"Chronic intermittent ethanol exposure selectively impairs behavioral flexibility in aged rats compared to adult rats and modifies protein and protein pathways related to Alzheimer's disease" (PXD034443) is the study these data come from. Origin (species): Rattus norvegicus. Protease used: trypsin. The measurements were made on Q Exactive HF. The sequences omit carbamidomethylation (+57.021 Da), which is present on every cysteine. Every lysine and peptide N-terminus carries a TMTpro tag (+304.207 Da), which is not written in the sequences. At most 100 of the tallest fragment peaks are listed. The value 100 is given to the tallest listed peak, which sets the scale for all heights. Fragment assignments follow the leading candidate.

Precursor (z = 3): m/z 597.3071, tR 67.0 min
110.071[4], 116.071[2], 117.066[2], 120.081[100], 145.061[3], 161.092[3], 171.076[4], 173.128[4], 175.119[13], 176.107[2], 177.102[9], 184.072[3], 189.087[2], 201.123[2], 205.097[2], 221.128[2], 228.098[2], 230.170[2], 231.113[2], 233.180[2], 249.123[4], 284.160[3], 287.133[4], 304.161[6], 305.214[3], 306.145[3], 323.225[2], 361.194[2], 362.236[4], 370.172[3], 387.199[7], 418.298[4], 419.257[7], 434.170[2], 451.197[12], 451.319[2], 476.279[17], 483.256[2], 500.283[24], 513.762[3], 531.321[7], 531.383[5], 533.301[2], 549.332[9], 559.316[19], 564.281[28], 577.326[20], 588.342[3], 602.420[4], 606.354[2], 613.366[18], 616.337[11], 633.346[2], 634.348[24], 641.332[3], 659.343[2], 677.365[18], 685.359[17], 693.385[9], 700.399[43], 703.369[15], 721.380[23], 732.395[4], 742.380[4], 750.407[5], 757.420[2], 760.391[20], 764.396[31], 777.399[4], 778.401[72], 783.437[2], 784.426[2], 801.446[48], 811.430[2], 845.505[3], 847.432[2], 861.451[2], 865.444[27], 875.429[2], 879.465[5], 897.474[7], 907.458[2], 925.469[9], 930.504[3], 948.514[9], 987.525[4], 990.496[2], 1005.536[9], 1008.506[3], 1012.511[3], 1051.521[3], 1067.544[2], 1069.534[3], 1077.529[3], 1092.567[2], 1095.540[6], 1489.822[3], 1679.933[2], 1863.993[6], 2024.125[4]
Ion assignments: 175.119 is y1, 304.161 is y2, 451.197 is y3, 564.281 is y4, 677.365 is y5, 764.396 is y6, 865.444 is y7, 1012.511 is y8, 1069.534 is y9, 362.236 is b1, 419.257 is b2, 476.279 is b3, 577.326 is b4, 634.348 is b5, 721.380 is b6, 778.401 is b7, 925.469 is b8, 287.133 is y2-NH3, 387.199 is y3-CH4SO, 434.170 is y3-NH3, 500.283 is y4-CH4SO, 613.366 is y5-CH4SO, 700.399 is y6-CH4SO, 801.446 is y7-CH4SO, 847.432 is y7-H2O, 948.514 is y8-CH4SO, 1005.536 is y9-CH4SO, 1051.521 is y9-H2O, 1092.567 is y10-CH4SO, 559.316 is b4-H2O, 616.337 is b5-H2O, 703.369 is b6-H2O, 760.391 is b7-H2O, 907.458 is b8-H2O, 1008.506 is b9-H2O, 1095.540 is b10-H2O, 549.332 is a4, 606.354 is a5, 693.385 is a6, 750.407 is a7, 897.474 is a8, 117.066 is internal-GS-CO, 145.061 is internal-GS, 161.092 is internal-TS-CO, 171.076 is internal-TS-H2O, 173.128 is internal-SL-CO, 177.102 is internal-GF-CO, 189.087 is internal-TS, 201.123 is internal-SL, 205.097 is internal-GF, 221.128 is internal-FT-CO, 231.113 is internal-FT-H2O, 249.123 is internal-FT, 306.145 is internal-GFT, 120.081 is immonium F, 305.214 is tag ion
Candidate: GGGTGSGFTSLLM[+15.9949]ER (99%)
Modifications: oxidation on M13
Chemical formula: C69[13C]7H125N19[15N]2O26S
Calculated monoisotopic mass: 1788.9001 Da
Precursor mass error: -0.3 ppm
Bond coverage: 14 of 14
Order not shown by the fragments: none